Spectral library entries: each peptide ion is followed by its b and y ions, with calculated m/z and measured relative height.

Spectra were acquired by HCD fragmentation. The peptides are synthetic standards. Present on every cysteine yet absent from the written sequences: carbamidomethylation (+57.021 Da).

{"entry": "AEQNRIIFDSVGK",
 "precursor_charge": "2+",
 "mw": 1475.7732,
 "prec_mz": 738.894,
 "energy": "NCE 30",
 "Mz": [147.113,201.087,204.134,303.203,329.146,356.690,390.235,413.233,486.767,505.262,544.280,587.796,599.290,638.854,652.330,665.841,703.375,712.374,765.414,825.458,878.498,972.526,1087.553,1174.585,1273.654,1330.675],
 "intensity": [240,50,1000,180,20,10,480,40,40,130,80,60,80,150,220,10,20,140,90,350,50,130,640,350,380,200],
 "ann": ["y1","b2","y2","y3","b3","b6²⁺","y4","b7²⁺","b8²⁺","y5","b9²⁺","b10²⁺","b5","y11²⁺","y6","b12²⁺","y12²⁺","b6","y7","b7","y8","b8","b9","b10","b11","b12"]}

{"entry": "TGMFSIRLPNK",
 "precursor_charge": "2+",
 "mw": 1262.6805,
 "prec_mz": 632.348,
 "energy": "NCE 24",
 "Mz": [147.113,159.076,261.156,290.117,358.208,437.185,471.293,487.793,502.273,524.217,553.313,581.824,627.394,637.301,740.478,793.403,827.510,906.487,974.578,1105.619,1117.582],
 "intensity": [230,130,40,580,680,150,200,490,20,100,620,340,490,30,300,330,1000,730,830,70,310],
 "ann": ["y1","b2","y2","b3","y3","b4","y4","y8²⁺","b9²⁺","b5","y9²⁺","y10²⁺","y5","b6","y6","b7","y7","b8","y8","y9","b10"]}

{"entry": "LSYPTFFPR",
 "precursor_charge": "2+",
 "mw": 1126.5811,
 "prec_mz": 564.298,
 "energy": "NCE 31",
 "Mz": [201.123,272.172,382.708,419.240,464.240,566.309,667.356,764.409,927.472,1014.504],
 "intensity": [80,50,410,70,110,160,230,1000,140,140],
 "ann": ["b2","y2","y6²⁺","y3","y7²⁺","y4","y5","y6","y7","y8"]}

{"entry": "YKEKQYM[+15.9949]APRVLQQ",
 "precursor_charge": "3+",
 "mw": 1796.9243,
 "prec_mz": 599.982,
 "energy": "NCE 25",
 "Mz": [147.076,275.135,292.166,370.724,494.234,529.752,705.864,740.441,753.890,762.406,811.478,817.938,826.435],
 "intensity": [512,70,70,23,47,47,47,116,233,326,47,70,1000],
 "ann": ["y1","y2","b2","y6²⁺","b7²⁺","b8²⁺","b11²⁺","y6","y12²⁺","b12²⁺","y7","y13²⁺","b13²⁺"]}

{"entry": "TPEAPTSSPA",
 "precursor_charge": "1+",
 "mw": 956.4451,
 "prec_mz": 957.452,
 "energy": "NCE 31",
 "Mz": [187.108,199.108,274.140,328.150,361.172,399.187,462.219,496.240,559.272,597.288,630.309,684.320,771.352,856.405],
 "intensity": [290,280,80,240,40,550,40,110,1000,190,210,90,290,50],
 "ann": ["y2","b2","y3","b3","y4","b4","y5","b5","y6","b6","y7","b7","b8","y9"]}

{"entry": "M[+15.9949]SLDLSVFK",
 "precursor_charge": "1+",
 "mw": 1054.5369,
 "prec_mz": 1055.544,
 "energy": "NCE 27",
 "Mz": [235.075,294.181,393.250,463.186,480.282,576.270,593.366,663.302,708.393,762.370,821.477,908.509,909.439],
 "intensity": [70,70,210,500,790,380,1000,280,230,380,120,90,260],
 "ann": ["b2","y2","y3","b4","y4","b5","y5","b6","y6","b7","y7","y8","b8"]}

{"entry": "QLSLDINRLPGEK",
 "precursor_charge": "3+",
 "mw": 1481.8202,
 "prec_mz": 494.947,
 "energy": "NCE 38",
 "Mz": [147.113,242.150,276.155,333.177,407.233,430.230,463.775,521.288,577.830,621.346,813.458,926.542,1041.569],
 "intensity": [776,75,239,224,90,1000,567,970,134,254,731,448,582],
 "ann": ["y1","b2","y2","y3","y7²⁺","y4","y8²⁺","y9²⁺","y10²⁺","y11²⁺","y7","y8","y9"]}

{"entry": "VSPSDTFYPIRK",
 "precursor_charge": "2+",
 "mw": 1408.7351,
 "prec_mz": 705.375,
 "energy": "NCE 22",
 "Mz": [187.108,486.219,513.351,612.325,655.841,676.414,734.336,823.482,897.399,924.530,1039.557,1126.589,1223.642],
 "intensity": [40,10,90,1000,160,60,10,30,30,40,20,10,40],
 "ann": ["b2","b5","y4","y10²⁺","y11²⁺","y5","b7","y6","b8","y7","y8","y9","y10"]}

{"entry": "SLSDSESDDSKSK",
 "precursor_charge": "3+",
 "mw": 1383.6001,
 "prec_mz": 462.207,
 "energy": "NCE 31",
 "Mz": [147.113,201.123,234.145,340.167,383.682,449.272,491.720,549.233,564.299,592.749,679.326,766.358,895.400,982.432],
 "intensity": [480,570,230,100,130,290,520,150,320,1000,350,840,360,450],
 "ann": ["y1","b2","y2","y6²⁺","y7²⁺","y4","y9²⁺","y10²⁺","y5","y11²⁺","y6","y7","y8","y9"]}

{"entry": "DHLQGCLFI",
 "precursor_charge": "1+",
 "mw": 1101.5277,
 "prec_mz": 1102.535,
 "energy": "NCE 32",
 "Mz": [253.093,279.170,366.177,494.236,551.257,711.288,737.365,824.372,850.449,971.440,987.508],
 "intensity": [1000,30,830,410,230,420,50,280,10,150,30],
 "ann": ["b2","y2","b3","b4","b5","b6","y6","b7","y7","b8","y8"]}

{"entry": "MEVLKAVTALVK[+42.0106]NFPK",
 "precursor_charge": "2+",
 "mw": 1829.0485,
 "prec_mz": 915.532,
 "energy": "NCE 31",
 "Mz": [147.113,244.166,261.090,360.159,391.234,473.243,505.277,601.338,672.375,675.382,679.414,735.956,771.443,774.451,785.490,793.952,872.491,887.535,943.528,958.572,1056.612,1059.620,1155.681,1158.688,1229.725,1325.786,1357.820,1439.829,1470.904,1586.897],
 "intensity": [50,340,690,1000,140,210,150,90,370,220,290,110,220,170,110,60,60,200,80,300,80,700,100,590,990,20,350,20,80,50],
 "ann": ["y1","y2","b2","b3","y3","b4","y4","b5","b6","y5","y12²⁺","y13²⁺","b7","y6","y14²⁺","b14²⁺","b8","y7","b9","y8","b10","y9","b11","y10","y11","b12","y12","b13","y13","b14"]}